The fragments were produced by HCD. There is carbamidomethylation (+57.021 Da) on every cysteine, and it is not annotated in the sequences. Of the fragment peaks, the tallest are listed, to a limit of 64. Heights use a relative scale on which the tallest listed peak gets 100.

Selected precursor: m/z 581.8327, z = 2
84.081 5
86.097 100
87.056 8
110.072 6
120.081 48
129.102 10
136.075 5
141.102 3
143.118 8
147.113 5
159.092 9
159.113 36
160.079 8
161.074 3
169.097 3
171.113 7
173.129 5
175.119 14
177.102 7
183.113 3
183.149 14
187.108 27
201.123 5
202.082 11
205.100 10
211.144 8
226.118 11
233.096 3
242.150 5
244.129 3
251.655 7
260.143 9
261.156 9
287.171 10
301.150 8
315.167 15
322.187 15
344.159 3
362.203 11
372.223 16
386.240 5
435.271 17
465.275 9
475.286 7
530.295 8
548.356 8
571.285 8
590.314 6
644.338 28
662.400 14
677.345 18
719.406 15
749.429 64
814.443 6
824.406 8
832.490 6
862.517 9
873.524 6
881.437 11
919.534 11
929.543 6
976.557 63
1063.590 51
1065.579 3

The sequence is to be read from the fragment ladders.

The precursor appears at m/z 581.8327 with charge 2+; its neutral mass is 1161.651 Da.

y ladder as read from the C-terminus, with water plus a proton (19.018) as the base:
y1 175.119: +156.101 = R
y2 322.187: +147.068 = F
y3 435.271: +113.084 = L/I
y4 548.356: +113.085 = L/I
y5 662.400: +114.044 = N
y6 749.429: +87.029 = S
y7 862.517: +113.088 = L/I
y8 919.534: +57.017 = G
y9 976.557: +57.023 = G
y10 1063.590: +87.033 = S
Last y ion to whole peptide (MH+): 99.07 = V

From a start of one proton (1.007), the b ions read from the N-terminal end:
b2 187.108: +186.101 = a gap that fits S + V (order open)
b3 244.129: +57.021 = G
b4 301.150: +57.021 = G

The matched sequence, VSGGLSNLLFR, has a theoretical mass of 1161.651 Da. The ladders do not distinguish L from I.

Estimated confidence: 0.99
Ions assigned: 86.097 immonium L/I; 749.429 y6; 976.557 y9; 1063.590 y10; 120.081 immonium F; 159.113 a2; 187.108 b2; 435.271 y3; 322.187 y2; 315.167 int(LSN); 175.119 y1; 662.400 y5; 919.534 y8; 202.082 int(SN); 226.118 b3-H2O; 862.517 y7; 143.118 int(GL-CO); 87.056 immonium N; 301.150 b4; 548.356 y4; 171.113 int(GL); 201.123 int(LS); 173.129 int(LS-CO); 244.129 b3; 169.097 b2-H2O; 183.113 int(LS-H2O)